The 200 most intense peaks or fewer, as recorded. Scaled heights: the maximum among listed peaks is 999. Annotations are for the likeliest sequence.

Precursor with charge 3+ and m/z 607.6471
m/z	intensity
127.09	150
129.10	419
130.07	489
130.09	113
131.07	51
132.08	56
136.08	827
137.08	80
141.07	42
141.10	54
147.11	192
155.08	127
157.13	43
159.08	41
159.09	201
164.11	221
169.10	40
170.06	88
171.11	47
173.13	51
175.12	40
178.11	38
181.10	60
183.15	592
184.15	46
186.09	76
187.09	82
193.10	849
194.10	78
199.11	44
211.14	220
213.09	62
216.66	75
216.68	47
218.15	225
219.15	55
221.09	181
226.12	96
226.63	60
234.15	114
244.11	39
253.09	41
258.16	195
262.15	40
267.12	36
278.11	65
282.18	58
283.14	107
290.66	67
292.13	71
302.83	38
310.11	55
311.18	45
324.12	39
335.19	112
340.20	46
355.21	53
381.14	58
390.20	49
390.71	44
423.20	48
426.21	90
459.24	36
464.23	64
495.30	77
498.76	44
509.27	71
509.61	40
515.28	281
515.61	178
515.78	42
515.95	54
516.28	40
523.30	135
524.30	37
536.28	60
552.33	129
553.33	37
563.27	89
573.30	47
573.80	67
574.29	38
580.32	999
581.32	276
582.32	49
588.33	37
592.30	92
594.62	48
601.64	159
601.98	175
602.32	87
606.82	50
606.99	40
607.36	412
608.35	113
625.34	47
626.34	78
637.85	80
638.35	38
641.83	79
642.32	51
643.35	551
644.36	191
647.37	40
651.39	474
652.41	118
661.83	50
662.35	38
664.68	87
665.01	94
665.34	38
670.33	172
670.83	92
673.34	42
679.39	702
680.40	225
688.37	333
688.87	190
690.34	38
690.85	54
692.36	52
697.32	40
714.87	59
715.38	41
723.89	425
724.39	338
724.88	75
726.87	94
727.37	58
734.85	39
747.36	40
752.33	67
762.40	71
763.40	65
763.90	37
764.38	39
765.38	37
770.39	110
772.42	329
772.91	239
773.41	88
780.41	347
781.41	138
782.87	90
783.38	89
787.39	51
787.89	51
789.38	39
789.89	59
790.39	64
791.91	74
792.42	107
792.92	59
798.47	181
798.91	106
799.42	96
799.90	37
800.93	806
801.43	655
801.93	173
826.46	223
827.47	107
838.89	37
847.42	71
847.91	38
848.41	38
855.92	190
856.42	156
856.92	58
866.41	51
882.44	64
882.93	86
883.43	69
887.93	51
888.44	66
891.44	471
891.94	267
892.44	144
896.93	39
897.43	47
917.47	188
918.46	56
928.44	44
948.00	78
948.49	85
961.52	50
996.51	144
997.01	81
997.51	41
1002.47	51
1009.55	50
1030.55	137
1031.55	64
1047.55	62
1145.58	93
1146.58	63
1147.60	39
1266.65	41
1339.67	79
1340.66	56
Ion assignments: 147.11 is y1 +K, 234.15 is y2 +S, 335.19 is y3 +T, 464.23 is y4 +E, 637.85 is y10++, 688.37 is y11++ +T, 723.89 is y12++ +A, 772.42 is y13++ +P, 800.93 is y14++ +G, 221.09 is b2 +GY, 278.11 is b3 +G, 129.10 is y1-H2O, 130.09 is y1-NH3, 515.28 is y8-H2O++, 792.42 is y14-NH3++, 193.10 is a2, 601.64 is p-H2O+++, 226.12 is internal GPA, 136.08 is Imm-Y, 137.08 is Imm-Y isotope, 194.10 is a2 isotope, 515.78 is y8-H2O++ isotope, 601.98 is p-H2O+++ isotope, 602.32 is p-H2O+++ 2nd isotope, 638.35 is y10++ isotope, 688.87 is y11++ isotope, 724.39 is y12++ isotope, 772.91 is y13++ isotope, 773.41 is y13++ 2nd isotope, 792.92 is y14-NH3++ isotope, 801.43 is y14++ isotope, 801.93 is y14++ 2nd isotope
Sequences that fit: {"GYGPATQVRWLQETSK": 0.99}
PTMs: none | Formula: C81H125N23O25 | Calculated mass: 1819.9217 Da | Matched intensity: 31% | Source protein: Host cell factor 1 (Hcfc1, Q61191) | Protein positions: 2000-2015 | Organism: Mus musculus | Neutral mass: 1819.919 Da

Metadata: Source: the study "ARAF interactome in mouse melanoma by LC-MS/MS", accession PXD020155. Species of origin: Mus musculus. Sample conditions: strain: NRAS-mutated mouse melanoma cells; material: cultured melanoma cells; medium: HAM F-12 with 10% fetal bovine serum; extract: anti-ARAF immunoprecipitation, on-bead tryptic digest. The digestion used trypsin. Spectra were recorded on Q Exactive HF-X using HCD fragmentation.